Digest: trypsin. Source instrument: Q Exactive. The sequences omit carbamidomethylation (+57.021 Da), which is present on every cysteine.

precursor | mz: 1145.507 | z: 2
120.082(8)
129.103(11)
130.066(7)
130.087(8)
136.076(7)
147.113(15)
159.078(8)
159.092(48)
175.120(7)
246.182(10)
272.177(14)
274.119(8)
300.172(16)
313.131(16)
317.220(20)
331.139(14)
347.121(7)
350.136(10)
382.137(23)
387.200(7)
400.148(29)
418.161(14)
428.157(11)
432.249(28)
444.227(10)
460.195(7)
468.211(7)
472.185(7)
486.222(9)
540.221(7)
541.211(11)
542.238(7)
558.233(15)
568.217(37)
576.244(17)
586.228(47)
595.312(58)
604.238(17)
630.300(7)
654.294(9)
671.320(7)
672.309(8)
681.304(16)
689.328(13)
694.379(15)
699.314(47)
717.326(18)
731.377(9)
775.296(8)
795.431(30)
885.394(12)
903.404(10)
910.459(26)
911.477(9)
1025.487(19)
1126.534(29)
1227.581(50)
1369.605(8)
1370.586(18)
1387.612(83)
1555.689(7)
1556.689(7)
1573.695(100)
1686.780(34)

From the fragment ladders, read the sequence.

The neutral mass calculated from the precursor m/z 1145.507 and charge 2+ is 2288.999 Da.

y series from the C-terminal end, starting value H2O + H+ (19.018):
y1 147.113: +128.095 = K
y2 246.182: +99.069 = V
y3 317.220: +71.038 = A
y4 432.249: +115.029 = D
y5 595.312: +163.063 = Y
y6 694.379: +99.067 = V
y7 795.431: +101.052 = T
y8 910.459: +115.028 = D
y9 1025.487: +115.028 = D
y10 1126.534: +101.047 = T
y11 1227.581: +101.047 = T
y12 1387.612: +160.031 = C(+57.02)
y13 1573.695: +186.083 = W
y14 1686.780: +113.085 = L/I
Last y ion to MH+: 603.23 = residues left unassigned

From a start of one proton (1.007), the b ions read from the N-terminal end:
b2 159.078: +158.071 = a mass that would fit A + S, or G + T
b ion 418.161: +259.083 = a mass that would fit C(+57.02) + V, or M + Q
b ion 604.238: +186.077 = W
b ion 717.326: +113.088 = L/I
b ion 903.404: +186.078 = W

Partial sequence: <158.071><259.083>WLWCTTDDTVYDAVK. Each L may be isoleucine.

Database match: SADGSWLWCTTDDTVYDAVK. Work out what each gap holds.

- SA: calculated 158.069, observed 158.071
- DGS: calculated 259.080, observed 259.083
Whole peptide: calculated 2288.990 Da, measured 2288.999.

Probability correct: 99%
Assignments: 129.103 (y(1)-H2O) | 130.087 (y(1)-NH3) | 136.076 (Imm-Y) | 147.113 (y(1)) | 159.078 (b(2)) | 159.092 (Imm-W) | 246.182 (y(2)) | 272.177 (int WL-CO) | 274.119 (int SW) | 300.172 (int WL) | 317.220 (y(3)) | 347.121 (int WC) | 350.136 (int YDA) | 400.148 (b(5)-H2O) | 418.161 (b(5)) | 432.249 (y(4)) | 444.227 (int GSWL) | 576.244 (a(6)) | 586.228 (b(6)-H2O) | 595.312 (y(5)) | 604.238 (b(6)) | 689.328 (a(7)) | 694.379 (y(6)) | 699.314 (b(7)-H2O) | 717.326 (b(7)) | 795.431 (y(7)) | 885.394 (b(8)-H2O) | 903.404 (b(8)) | 910.459 (y(8)) | 1025.487 (y(9)) | 1126.534 (y(10)) | 1227.581 (y(11)) | 1369.605 (y(12)-H2O) | 1370.586 (y(12)-NH3) | 1387.612 (y(12)) | 1555.689 (y(13)-H2O) | 1556.689 (y(13)-H2O isotope) | 1573.695 (y(13)) | 1686.780 (y(14))